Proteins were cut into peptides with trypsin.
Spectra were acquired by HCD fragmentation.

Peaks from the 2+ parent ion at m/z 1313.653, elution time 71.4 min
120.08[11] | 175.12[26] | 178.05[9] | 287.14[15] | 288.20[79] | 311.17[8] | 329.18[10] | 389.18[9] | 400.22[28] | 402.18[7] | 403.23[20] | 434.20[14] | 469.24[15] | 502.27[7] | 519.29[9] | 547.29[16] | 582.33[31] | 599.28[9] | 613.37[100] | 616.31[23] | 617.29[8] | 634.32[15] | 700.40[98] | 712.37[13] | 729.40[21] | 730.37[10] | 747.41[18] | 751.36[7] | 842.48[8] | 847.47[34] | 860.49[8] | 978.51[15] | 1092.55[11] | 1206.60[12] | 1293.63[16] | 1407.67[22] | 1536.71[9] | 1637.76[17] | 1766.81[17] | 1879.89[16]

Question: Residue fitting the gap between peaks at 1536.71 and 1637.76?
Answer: Taking the difference yields 101.05, in agreement with threonine (T), residue mass 101.05.

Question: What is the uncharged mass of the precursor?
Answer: 2625.291 Da, found by subtracting 1.00728 from the m/z and multiplying the difference by 2.

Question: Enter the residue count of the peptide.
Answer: The peptide is 23 residues long.

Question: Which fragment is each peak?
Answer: 120.08 immonium F | 175.12 y1+ | 287.14 internal TNA | 288.20 y2+ | 311.17 b3-H2O+ | 329.18 b3+ | 400.22 b4+ | 403.23 y3+ | 434.20 internal TNAF | 519.29 a5+ | 547.29 b5+ | 613.37 y5+ | 616.31 b6-H2O+ | 617.29 b6-NH3+ | 634.32 b6+ | 700.40 y6+ | 729.40 b7-H2O+ | 730.37 b7-NH3+ | 747.41 b7+ | 842.48 b8-H2O+ | 847.47 y7+ | 860.49 b8+ | 978.51 y8+ | 1092.55 y9+ | 1206.60 y10+ | 1293.63 y11+ | 1407.67 y12+ | 1536.71 y13+ | 1637.76 y14+ | 1766.81 y15+ | 1879.89 y16+

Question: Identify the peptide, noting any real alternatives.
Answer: ITNAFSIIETENSNNMFSPLDLR (near certain)